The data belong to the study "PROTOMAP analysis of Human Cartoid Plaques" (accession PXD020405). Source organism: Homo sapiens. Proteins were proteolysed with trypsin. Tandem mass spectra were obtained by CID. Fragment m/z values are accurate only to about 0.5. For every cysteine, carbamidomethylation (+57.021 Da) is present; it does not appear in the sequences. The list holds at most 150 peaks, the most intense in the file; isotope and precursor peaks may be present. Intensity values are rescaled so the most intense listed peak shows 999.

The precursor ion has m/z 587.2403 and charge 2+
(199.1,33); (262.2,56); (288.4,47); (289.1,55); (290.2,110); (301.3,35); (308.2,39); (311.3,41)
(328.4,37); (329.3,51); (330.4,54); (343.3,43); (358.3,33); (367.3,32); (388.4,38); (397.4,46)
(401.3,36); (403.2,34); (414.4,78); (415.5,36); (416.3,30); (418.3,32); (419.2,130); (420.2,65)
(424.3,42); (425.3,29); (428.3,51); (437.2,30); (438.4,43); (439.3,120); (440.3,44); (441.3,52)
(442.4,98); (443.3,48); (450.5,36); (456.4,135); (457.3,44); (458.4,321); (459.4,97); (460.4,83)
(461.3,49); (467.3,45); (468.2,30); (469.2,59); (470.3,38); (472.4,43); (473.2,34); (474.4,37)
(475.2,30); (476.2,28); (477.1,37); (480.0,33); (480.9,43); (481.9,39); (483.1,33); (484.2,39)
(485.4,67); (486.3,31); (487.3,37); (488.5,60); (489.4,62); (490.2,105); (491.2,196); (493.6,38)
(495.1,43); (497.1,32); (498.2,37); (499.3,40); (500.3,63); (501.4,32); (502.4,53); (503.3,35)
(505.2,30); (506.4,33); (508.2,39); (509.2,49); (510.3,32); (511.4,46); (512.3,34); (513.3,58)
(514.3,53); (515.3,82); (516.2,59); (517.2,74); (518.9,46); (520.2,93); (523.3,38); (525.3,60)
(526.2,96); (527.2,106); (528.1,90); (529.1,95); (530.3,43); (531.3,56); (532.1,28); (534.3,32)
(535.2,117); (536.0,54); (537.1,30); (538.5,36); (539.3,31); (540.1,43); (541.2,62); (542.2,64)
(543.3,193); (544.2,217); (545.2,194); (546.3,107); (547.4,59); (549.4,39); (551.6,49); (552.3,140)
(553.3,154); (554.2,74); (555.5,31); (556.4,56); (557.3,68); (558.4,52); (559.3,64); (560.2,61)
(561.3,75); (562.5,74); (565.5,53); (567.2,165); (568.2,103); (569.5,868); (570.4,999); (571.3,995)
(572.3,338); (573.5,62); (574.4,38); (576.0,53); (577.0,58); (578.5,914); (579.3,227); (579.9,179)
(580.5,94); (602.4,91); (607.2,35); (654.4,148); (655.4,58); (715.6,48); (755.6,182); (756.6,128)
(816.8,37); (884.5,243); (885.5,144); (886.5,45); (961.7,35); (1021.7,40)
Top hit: CEETSGAYEK
Estimated confidence: low, 50%
Observed mass: 1172.466 Da
Identified fragments: a2 262.2; b2 290.2; b3-H2O 401.3; b3 419.2; y3 439.3; y3 isotope 440.3; b4 520.2; p-H2O^2 578.5; b5 607.2; y6 654.4; y6 isotope 655.4; y7 755.6; y8 884.5; y8 isotope 885.5